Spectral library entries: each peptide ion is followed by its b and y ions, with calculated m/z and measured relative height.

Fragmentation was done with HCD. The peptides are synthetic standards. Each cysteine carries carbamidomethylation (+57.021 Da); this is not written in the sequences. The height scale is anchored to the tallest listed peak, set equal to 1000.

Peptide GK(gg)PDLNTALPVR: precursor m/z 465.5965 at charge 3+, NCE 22
175.119 / 70 y1
186.124 / 130 y3++
242.666 / 70 y4++
274.187 / 510 y2
300.167 / 470 b2
328.708 / 70 y6++
370.190 / 60 b6++
371.240 / 1000 y3
420.714 / 170 b7++
456.233 / 200 b8++
484.324 / 800 y4
512.246 / 40 b4
512.775 / 30 b9++
548.311 / 340 y10++
555.361 / 540 y5
561.301 / 100 b10++
625.330 / 240 b5
656.409 / 240 y6
669.380 / 40 y11++
739.373 / 200 b6
840.421 / 70 b7
911.458 / 150 b8

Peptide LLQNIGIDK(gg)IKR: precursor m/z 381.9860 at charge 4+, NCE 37
175.119 / 780 y1
227.175 / 290 b2
303.214 / 520 y2
329.722 / 180 y4++
355.234 / 290 b3
387.235 / 420 y5++
416.298 / 660 y3
443.777 / 360 y6++
469.277 / 240 b4
472.288 / 400 y7++
528.830 / 20 y8++
658.436 / 400 y4
773.463 / 1000 y5
886.547 / 60 y6
943.568 / 110 y7

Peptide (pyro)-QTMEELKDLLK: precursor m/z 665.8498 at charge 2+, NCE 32
147.113 / 1000 y1
260.197 / 330 y2
344.127 / 230 b3
373.281 / 150 y3
488.308 / 270 y4
616.403 / 200 y5
729.487 / 250 y6
858.529 / 310 y7
958.419 / 360 b8
987.572 / 170 y8
1071.503 / 470 b9

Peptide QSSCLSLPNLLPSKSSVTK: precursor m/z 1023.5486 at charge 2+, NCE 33
147.113 / 30 y1
216.098 / 40 b2
248.160 / 90 y2
303.130 / 30 b3
434.261 / 30 y4
463.161 / 40 b4
521.293 / 100 y5
576.245 / 20 b5
635.872 / 70 y12++
649.388 / 70 y6
663.277 / 30 b6
736.420 / 20 y7
776.361 / 40 b7
833.473 / 960 y8
946.557 / 200 y9
1059.641 / 30 y10
1173.684 / 30 y11
1270.737 / 1000 y12
1383.821 / 110 y13
1470.853 / 120 y14

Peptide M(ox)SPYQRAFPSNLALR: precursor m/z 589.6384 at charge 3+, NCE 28
175.119 / 30 y1
235.075 / 170 b2
359.240 / 30 y3
385.730 / 160 y7++
390.179 / 10 b6++
425.697 / 60 b7++
459.264 / 20 y8++
472.324 / 20 y4
499.232 / 30 b8++
572.833 / 30 y10++
586.367 / 40 y5
636.862 / 70 y11++
673.399 / 60 y6
718.394 / 80 y12++
766.920 / 1000 y13++
770.452 / 310 y7
810.436 / 110 y14++
850.388 / 30 b7
917.520 / 20 y8
997.456 / 40 b8

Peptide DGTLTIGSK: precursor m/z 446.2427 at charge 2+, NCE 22
147.113 / 90 y1
173.056 / 190 b2
234.145 / 70 y2
274.103 / 420 b3
291.166 / 320 y3
309.695 / 70 y6++
360.219 / 160 y7++
387.187 / 30 b4
388.729 / 20 y8++
404.250 / 240 y4
488.235 / 50 b5
505.298 / 1000 y5
618.382 / 870 y6
719.430 / 250 y7
776.451 / 30 y8